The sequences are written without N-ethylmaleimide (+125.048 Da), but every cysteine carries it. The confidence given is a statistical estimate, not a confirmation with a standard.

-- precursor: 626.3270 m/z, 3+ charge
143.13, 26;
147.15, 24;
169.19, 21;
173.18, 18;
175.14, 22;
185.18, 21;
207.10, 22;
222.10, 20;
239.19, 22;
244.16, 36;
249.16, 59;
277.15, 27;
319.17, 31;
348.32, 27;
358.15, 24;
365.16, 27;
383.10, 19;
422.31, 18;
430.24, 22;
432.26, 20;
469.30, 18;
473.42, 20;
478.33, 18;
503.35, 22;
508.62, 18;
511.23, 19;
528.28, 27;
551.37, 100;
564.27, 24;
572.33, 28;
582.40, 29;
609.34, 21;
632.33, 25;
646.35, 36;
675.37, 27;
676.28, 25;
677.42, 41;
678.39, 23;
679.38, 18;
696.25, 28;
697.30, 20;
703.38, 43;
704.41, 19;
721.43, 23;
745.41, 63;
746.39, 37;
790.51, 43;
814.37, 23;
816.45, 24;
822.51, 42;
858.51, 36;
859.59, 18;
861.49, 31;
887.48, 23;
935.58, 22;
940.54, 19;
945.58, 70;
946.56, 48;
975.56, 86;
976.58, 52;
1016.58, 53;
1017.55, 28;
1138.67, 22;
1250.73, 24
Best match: (ac)-QNDQVSFASLVEELKK (moderate, 80%)
Observed mass: 1875.959 Da
Labelled peaks: 147.15 [y1 +K] | 646.35 [y5] | 745.41 [y6 +V] | 858.51 [y7 +L] | 945.58 [y8 +S] | 473.42 [y8(2+)] | 1016.58 [y9 +A] | 582.40 [y10(2+) +F] | 1250.73 [y11 +S] | 675.37 [y12(2+) +V] | 528.28 [b4] | 861.49 [b7 +VSF] | 383.10 [b3-NH3] | 511.23 [b4-NH3] | 609.34 [b5-H2O] | 696.25 [b6-H2O] | 143.13 [a1 or b2(2+)] | 746.39 [y6 iso1] | 859.59 [y7 iso1] | 946.56 [y8 iso1] | 1017.55 [y9 iso1]

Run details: Species listed for the study: Homo sapiens and Mus musculus. Sample details: extract: in-gel tryptic digest. The digesting enzyme was trypsin. Instrument: Orbitrap Fusion Lumos (fragmentation by HCD). Fragment tolerance: 0.5 m/z.